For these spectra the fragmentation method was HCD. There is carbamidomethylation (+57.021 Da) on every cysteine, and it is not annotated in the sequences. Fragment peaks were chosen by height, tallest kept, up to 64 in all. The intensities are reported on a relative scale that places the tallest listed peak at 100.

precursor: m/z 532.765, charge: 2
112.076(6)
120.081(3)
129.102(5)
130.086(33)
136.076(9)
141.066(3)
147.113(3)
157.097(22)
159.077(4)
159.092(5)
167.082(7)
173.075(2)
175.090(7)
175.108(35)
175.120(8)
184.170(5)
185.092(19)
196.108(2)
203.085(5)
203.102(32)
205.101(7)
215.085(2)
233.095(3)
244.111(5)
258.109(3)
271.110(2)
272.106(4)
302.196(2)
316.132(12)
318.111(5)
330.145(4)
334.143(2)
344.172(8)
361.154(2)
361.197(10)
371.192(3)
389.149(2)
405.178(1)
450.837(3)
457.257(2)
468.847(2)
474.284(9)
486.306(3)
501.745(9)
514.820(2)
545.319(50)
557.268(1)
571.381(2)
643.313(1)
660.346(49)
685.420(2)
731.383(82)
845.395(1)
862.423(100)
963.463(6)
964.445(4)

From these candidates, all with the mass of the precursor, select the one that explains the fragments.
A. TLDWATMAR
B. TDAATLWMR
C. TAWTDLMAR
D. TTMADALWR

D, namely TTMADALWR. Matched ions (b and y): 2 for A, 2 for B, 2 for C and 11 for D.

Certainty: very strong
Annotation: 159.092 = imm. W | 175.090 = internal MA-CO | 175.108 = a2 | 175.120 = y1 | 185.092 = b2-H2O | 203.085 = internal MA | 203.102 = b2 | 205.101 = internal TM-CO | 215.085 = internal TM-H2O | 233.095 = internal TM | 258.109 = internal ADA | 316.132 = b3-H2O | 318.111 = internal MAD | 334.143 = b3 | 344.172 = y2-NH3 | 361.197 = y2 | 371.192 = internal ADAL | 389.149 = internal MADA | 405.178 = b4 | 457.257 = y3-NH3 | 474.284 = y3 | 545.319 = y4 | 643.313 = y5-NH3 | 660.346 = y5 | 731.383 = y6 | 845.395 = y7-NH3 | 862.423 = y7 | 963.463 = y8